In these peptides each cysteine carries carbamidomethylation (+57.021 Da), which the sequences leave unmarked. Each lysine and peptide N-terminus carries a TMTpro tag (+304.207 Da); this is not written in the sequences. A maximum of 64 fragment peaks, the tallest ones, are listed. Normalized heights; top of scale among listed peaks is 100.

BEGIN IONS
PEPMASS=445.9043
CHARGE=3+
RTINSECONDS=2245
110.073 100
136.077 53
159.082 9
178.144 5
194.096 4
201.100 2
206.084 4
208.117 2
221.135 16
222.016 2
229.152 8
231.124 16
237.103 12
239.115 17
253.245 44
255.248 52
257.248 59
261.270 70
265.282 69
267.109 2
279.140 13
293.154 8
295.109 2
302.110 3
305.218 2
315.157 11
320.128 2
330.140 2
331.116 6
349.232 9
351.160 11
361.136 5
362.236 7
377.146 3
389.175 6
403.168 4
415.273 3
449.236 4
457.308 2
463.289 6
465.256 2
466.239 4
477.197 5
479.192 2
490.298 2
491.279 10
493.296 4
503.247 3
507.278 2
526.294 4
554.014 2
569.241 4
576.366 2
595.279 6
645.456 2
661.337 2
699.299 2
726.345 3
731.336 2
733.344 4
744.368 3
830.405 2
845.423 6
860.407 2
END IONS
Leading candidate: GELHEQYR
Estimated probability: 0.85
Close rivals: none in contention
Modified residues: only the fixed ones
Molecular formula: C52[13C]7H91N15[15N]2O18
Monoisotopic mass: 1334.6904 Da
Explained intensity: 26%
Bonds covered: 4 of 7
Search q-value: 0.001
Order not shown by the fragments: L3-H4, Q6-R8
Matched peaks:
H immonium 110.073
Y immonium 136.077
b1 362.236
a2 463.289
y3 466.239
b2 491.279
a3 576.366
y4 595.279
y6 845.423

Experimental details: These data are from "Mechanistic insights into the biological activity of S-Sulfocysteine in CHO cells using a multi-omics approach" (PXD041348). Sample source (organism): Cricetulus griseus. Sample details: run type: fraction series; strain: CHO-K1 GS; material: cells; extract: tryptic peptides, high pH reversed-phase fraction; fraction: fraction 1. The peptides result from digestion with trypsin. MS/MS acquired on timsTOF Pro.